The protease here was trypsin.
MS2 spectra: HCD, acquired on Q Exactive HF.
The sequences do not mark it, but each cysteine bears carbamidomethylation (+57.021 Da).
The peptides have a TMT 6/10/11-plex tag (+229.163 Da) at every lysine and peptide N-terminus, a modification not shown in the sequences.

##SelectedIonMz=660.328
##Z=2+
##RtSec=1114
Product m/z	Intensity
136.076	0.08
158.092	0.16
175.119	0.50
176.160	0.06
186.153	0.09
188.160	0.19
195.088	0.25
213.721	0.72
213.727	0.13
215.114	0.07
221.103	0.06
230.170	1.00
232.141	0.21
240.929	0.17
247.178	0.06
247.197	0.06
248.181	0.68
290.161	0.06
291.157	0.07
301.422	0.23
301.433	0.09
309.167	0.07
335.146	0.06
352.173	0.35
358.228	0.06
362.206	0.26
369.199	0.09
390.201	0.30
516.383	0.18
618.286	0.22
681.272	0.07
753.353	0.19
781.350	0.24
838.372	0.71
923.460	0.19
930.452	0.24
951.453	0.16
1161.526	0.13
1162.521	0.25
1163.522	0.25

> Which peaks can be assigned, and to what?
y1 +R 175.119, y2 +G 232.141, y3 +H 369.199, y10 930.452, b1 +C 390.201, b5 618.286, b6 +Y 781.350, b7 +G 838.372, b8 +I 951.453, y1-NH3 158.092, y2-NH3 215.114, y3-NH3 352.173, a1 362.206, a6 753.353, a8 923.460, internal HG 195.088, imm Y 136.076, tag ion 230.170

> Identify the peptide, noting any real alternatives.
- CGGGGYGIHGR [0.99]

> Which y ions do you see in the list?
y1, y2, y3 and y10.

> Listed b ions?
b1, b5, b6, b7 and b8.

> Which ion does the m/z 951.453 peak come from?
Assignment for m/z 951.453: b8, i.e. the first 8 residues (CGGGGYGI), charge 1+.

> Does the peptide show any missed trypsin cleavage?
There are none.